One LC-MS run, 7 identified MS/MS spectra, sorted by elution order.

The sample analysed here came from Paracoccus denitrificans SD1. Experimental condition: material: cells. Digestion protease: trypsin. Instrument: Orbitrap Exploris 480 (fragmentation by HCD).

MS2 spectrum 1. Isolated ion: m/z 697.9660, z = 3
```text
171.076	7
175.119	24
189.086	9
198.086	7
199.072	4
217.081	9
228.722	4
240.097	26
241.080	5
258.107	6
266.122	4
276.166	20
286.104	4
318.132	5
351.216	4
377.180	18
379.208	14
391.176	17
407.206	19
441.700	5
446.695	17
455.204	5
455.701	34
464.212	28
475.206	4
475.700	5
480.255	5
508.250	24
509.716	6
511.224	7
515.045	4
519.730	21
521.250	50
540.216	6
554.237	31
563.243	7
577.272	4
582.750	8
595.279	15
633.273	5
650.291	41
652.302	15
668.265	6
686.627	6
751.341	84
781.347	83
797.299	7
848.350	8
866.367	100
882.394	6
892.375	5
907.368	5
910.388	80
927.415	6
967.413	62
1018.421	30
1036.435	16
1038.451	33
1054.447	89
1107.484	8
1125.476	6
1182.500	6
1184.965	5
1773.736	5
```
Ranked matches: {"LGAHESGEEQSTDTENMTR": "confident, 99%"}
Fragment annotation:
- y1, 175.119
- y2, 276.166
- y3, 407.206
- y4, 521.250
- y5, 650.291
- y6, 751.341
- y7, 866.367
- y8, 967.413
- y9, 1054.447
- y10, 1182.500
- b4, 379.208
- b5, 508.250
- b6, 595.279
- b7, 652.302
- b8, 781.347
- b8++, 391.176
- b9, 910.388
- b9++, 455.701
- b10, 1038.451
- b10++, 519.730
- b11, 1125.476
- b11++, 563.243
- y7-H2O, 848.350
- y8-H2O++, 475.206
- y8-NH3++, 475.700
- y9-H2O, 1036.435
- y10-H2O++, 582.750
- b6-H2O, 577.272
- b9-H2O, 892.375
- b9-H2O++, 446.695
- b11-H2O++, 554.237
- a4, 351.216
- a5, 480.255
- a9, 882.394
- int. ST-H2O, 171.076
- int. ST, 189.086
- int. ES-H2O, 199.072
- int. ES, 217.081
- int. EQ-H2O, 240.097
- int. EQ, 258.107
- int. TDT, 318.132

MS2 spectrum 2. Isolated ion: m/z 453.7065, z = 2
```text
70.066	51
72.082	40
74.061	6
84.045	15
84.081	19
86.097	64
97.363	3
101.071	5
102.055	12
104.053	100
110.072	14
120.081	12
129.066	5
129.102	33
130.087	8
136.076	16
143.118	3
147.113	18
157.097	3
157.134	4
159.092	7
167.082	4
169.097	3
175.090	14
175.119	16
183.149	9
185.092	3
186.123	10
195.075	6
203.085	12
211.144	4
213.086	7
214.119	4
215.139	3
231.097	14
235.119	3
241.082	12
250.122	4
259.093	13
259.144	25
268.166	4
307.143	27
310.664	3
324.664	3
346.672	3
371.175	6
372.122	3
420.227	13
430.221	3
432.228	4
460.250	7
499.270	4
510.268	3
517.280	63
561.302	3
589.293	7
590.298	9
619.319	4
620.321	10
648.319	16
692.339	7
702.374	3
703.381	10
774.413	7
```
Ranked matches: {"EEMPLGCK": "fairly confident, 90%"}
Fragment annotation:
- y1, 147.113
- y2, 250.122
- y3, 307.143
- y4, 420.227
- y5, 517.280
- y5++, 259.144
- y6, 648.319
- y6++, 324.664
- b2, 259.093
- y1-H2O, 129.102
- y1-NH3, 130.087
- b2-H2O, 241.082
- b3-H2O, 372.122
- a1, 102.055
- a2, 231.097
- int. PL-CO, 183.149
- int. PL, 211.144
- int. PLG, 268.166
- int. PLGC, 371.175
- immonium P, 70.066
- immonium E-H2O, 84.045
- immonium K-NH3, 84.081
- immonium L/I, 86.097
- immonium M, 104.053

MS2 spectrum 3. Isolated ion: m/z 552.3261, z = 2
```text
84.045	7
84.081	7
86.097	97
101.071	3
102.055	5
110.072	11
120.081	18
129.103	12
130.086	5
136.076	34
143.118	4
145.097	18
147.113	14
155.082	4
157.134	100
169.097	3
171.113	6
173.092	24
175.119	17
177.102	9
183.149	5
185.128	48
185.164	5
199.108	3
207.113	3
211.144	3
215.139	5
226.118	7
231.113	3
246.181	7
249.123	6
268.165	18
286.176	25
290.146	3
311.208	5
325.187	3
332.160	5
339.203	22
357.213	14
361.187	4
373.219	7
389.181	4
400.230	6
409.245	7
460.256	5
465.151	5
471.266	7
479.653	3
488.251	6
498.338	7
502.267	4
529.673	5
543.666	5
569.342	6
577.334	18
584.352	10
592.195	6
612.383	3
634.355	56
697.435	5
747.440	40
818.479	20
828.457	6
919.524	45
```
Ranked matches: {"AITALGPAYVK": "confident, 99%"}
Fragment annotation:
- y1, 147.113
- y2, 246.181
- y3, 409.245
- y5, 577.334
- y6, 634.355
- y7, 747.440
- y8, 818.479
- y9, 919.524
- b2, 185.128
- b3, 286.176
- b4, 357.213
- y1-H2O, 129.103
- y1-NH3, 130.086
- b3-H2O, 268.165
- b4-H2O, 339.203
- a2, 157.134
- int. LG-CO, 143.118
- int. TA-CO, 145.097
- int. GP, 155.082
- int. PA, 169.097
- int. LG, 171.113
- int. TA, 173.092
- int. IT, 215.139
- int. GPA, 226.118
- int. PAY, 332.160
- int. GPAY, 389.181
- immonium K-NH3, 84.081
- immonium L/I, 86.097
- immonium Y, 136.076
Probable second peptide in the scan: YEDGEQAYILAPQR, charge 3, m/z 551.60; its peaks: y1 175.119, y3 400.230, y4 471.266, y5 584.352, y6 697.435

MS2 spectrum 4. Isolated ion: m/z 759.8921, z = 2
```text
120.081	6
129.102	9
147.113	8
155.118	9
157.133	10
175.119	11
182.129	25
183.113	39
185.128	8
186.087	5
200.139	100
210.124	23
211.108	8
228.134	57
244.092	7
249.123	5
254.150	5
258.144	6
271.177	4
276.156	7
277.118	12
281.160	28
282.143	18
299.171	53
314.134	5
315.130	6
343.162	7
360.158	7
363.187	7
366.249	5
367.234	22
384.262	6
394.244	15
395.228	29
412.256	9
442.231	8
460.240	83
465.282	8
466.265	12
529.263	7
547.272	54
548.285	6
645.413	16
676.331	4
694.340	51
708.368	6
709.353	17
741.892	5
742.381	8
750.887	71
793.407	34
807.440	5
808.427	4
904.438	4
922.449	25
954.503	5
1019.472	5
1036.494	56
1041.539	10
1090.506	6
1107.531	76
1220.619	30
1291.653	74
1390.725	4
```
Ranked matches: {"QVALANEVFSPSEK": "confident, 99%"}
Fragment annotation:
- y1, 147.113
- y2, 276.156
- y3, 363.187
- y4, 460.240
- y5, 547.272
- y6, 694.340
- y7, 793.407
- y8, 922.449
- y9, 1036.494
- y10, 1107.531
- y11, 1220.619
- y12, 1291.653
- y13, 1390.725
- b2, 228.134
- b3, 299.171
- b4, 412.256
- y1-H2O, 129.102
- y2-H2O, 258.144
- y4-H2O, 442.231
- y5-H2O, 529.263
- y6-H2O, 676.331
- y8-H2O, 904.438
- y9-NH3, 1019.472
- y10-NH3, 1090.506
- b2-H2O, 210.124
- b2-NH3, 211.108
- b3-H2O, 281.160
- b3-NH3, 282.143
- b4-H2O, 394.244
- b4-NH3, 395.228
- b5-H2O, 465.282
- b5-NH3, 466.265
- b7-H2O, 708.368
- b7-NH3, 709.353
- b8-H2O, 807.440
- b8-NH3, 808.427
- b9-H2O, 954.503
- b10-H2O, 1041.539
- a2, 200.139
- a3, 271.177
- a4, 384.262
- precursor-H2O++, 750.887
- int. AL-CO, 157.133
- int. AL, 185.128
- int. AN, 186.087
- int. NE, 244.092
- int. PSE, 314.134
- int. ANE, 315.130
- int. NEV, 343.162
- immonium F, 120.081

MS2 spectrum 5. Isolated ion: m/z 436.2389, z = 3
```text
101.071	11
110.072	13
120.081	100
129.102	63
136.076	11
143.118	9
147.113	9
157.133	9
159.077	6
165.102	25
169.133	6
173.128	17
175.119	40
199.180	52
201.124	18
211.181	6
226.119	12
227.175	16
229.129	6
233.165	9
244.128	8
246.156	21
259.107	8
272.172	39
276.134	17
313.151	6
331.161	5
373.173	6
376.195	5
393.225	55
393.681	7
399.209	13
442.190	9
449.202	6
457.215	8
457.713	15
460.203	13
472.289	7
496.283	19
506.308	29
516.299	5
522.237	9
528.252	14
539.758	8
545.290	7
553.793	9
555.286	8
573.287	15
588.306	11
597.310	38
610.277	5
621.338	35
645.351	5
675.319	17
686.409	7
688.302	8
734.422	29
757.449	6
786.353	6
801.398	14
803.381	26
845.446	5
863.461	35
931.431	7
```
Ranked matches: {"LSDKEIDLFAR": "confident, 99%"}
Fragment annotation:
- y1, 175.119
- y2, 246.156
- y3, 393.225
- y4, 506.308
- y5, 621.338
- y6, 734.422
- y7, 863.461
- y8++, 496.283
- y9++, 553.793
- y10++, 597.310
- b2, 201.124
- b5, 573.287
- b7, 801.398
- y2-NH3, 229.129
- y3-NH3, 376.195
- y7-H2O, 845.446
- y10-H2O++, 588.306
- a2, 173.128
- a5, 545.290
- int. DK, 244.128
- int. SDK-H2O, 313.151
- int. SDK, 331.161
- int. DKE, 373.173
- int. SDKE, 460.203
- immonium F, 120.081

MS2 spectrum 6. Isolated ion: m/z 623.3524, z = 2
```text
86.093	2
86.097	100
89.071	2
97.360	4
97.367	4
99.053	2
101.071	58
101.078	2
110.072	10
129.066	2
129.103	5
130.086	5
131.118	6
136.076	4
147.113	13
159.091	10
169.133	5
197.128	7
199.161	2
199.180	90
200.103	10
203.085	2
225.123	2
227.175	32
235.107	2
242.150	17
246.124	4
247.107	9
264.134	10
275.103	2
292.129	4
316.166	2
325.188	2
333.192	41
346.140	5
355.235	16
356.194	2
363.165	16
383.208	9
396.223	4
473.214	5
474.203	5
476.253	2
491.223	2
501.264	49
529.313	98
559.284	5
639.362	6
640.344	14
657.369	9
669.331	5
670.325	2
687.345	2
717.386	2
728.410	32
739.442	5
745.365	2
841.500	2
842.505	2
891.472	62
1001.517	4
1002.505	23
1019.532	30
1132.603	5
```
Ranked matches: {"LLQYAQPVWK": "confident, 99%"}
Fragment annotation:
- y1, 147.113
- y2, 333.192
- y4, 529.313
- y5, 657.369
- y6, 728.410
- y7, 891.472
- y8, 1019.532
- b2, 227.175
- b3, 355.235
- b6, 717.386
- y1-H2O, 129.103
- y1-NH3, 130.086
- y2-NH3, 316.166
- y5-NH3, 640.344
- y6-NH3++, 356.194
- y8-NH3, 1002.505
- a2, 199.180
- int. PV-CO, 169.133
- int. PV, 197.128
- int. AQ, 200.103
- int. YA, 235.107
- int. LQ, 242.150
- int. QY-CO, 264.134
- int. QY, 292.129
- int. QPV, 325.188
- int. QYA, 363.165
- int. PVW, 383.208
- int. AQPV, 396.223
- int. LQYA, 476.253
- int. QYAQ, 491.223
- immonium L/I, 86.097
- immonium Q, 101.071
- immonium Y, 136.076
- immonium W, 159.091

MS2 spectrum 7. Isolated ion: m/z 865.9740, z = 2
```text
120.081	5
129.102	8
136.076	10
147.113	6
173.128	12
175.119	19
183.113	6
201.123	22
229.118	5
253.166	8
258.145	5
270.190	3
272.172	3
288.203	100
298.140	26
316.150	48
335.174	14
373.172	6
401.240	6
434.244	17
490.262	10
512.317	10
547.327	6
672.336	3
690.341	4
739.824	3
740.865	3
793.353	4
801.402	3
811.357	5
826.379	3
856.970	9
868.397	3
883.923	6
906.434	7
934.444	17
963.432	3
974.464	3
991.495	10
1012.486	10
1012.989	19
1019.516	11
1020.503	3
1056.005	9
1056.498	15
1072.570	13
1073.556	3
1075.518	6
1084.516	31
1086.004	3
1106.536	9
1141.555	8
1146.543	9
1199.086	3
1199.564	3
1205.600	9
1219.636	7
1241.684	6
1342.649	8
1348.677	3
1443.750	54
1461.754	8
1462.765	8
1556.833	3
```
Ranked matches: {"IRLEFPATIAESDLR": "confident, 99%"}
Fragment annotation:
- y1, 175.119
- y2, 288.203
- y4, 490.262
- y6, 690.341
- y10, 1072.570
- y11, 1219.636
- y12, 1348.677
- y13, 1461.754
- b2, 270.190
- b4, 512.317
- b11, 1241.684
- b13, 1443.750
- b14, 1556.833
- y6-H2O, 672.336
- b2-NH3, 253.166
- precursor-H2O++, 856.970
- int. SDL-H2O, 298.140
- int. SDL, 316.150
- immonium F, 120.081
- y13 isotope, 1462.765